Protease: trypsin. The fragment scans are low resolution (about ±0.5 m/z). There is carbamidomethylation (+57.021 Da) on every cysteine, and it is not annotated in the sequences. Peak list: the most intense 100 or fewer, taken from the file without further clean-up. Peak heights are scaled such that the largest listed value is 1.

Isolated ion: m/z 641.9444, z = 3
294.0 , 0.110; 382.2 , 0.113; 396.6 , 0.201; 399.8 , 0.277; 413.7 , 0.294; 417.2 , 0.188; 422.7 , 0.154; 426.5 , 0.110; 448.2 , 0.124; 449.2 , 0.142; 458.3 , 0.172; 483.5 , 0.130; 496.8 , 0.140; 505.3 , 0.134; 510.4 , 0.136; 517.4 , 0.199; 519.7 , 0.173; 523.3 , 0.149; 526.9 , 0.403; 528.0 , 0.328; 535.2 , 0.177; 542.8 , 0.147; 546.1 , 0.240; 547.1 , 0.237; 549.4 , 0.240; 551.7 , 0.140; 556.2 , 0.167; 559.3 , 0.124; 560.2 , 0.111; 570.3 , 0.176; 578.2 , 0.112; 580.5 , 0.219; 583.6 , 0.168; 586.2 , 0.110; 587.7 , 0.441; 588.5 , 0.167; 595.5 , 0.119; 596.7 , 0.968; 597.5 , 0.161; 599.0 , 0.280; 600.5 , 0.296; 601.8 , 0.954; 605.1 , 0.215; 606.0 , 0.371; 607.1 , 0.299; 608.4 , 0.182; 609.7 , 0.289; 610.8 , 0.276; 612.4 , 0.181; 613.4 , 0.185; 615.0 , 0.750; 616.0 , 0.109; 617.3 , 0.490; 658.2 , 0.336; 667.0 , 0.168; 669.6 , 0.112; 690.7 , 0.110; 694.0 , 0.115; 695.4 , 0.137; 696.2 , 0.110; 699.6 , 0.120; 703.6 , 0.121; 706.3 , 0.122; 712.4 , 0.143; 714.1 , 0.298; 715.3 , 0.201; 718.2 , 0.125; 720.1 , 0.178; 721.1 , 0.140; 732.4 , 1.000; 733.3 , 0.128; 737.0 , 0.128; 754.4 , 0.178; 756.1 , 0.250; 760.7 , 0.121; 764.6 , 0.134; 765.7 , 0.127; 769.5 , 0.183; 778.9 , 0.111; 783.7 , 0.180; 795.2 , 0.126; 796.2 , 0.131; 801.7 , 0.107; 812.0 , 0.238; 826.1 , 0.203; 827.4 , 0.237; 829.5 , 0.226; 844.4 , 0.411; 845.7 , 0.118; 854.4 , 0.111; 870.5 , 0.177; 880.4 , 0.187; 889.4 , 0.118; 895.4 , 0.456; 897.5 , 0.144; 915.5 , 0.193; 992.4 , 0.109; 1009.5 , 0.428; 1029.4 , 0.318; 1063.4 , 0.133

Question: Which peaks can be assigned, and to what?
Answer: 732.4 is y6 | 596.7 is b10^2 | 617.3 is y5 | 895.4 is y7 | 587.7 is b10-H2O^2 | 1009.5 is y8 | 844.4 is b7 | 658.2 is b6 | 1029.4 is b9 | 827.4 is b7-NH3 | 915.5 is b8 | 417.2 is y3 | 754.4 is b13^2 | 458.3 is b8^2 | 505.3 is y8^2 | 733.3 is y6 isotope

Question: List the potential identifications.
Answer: QASEQNWANYS(fo)AEQNR - 90%

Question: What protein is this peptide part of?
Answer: Gap junction alpha-1 protein (Gja1, P23242, Mus musculus), residues 304 to 319 (not unique: other genes encoding it, 1).

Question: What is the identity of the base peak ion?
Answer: The identity of the m/z 732.4 peak is y6: the last 6 residues (SAEQNR), charge 1+.

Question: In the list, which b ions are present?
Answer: b6, b7, b8, b9, b10 and b13.

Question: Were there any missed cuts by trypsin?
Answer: No missed cleavages.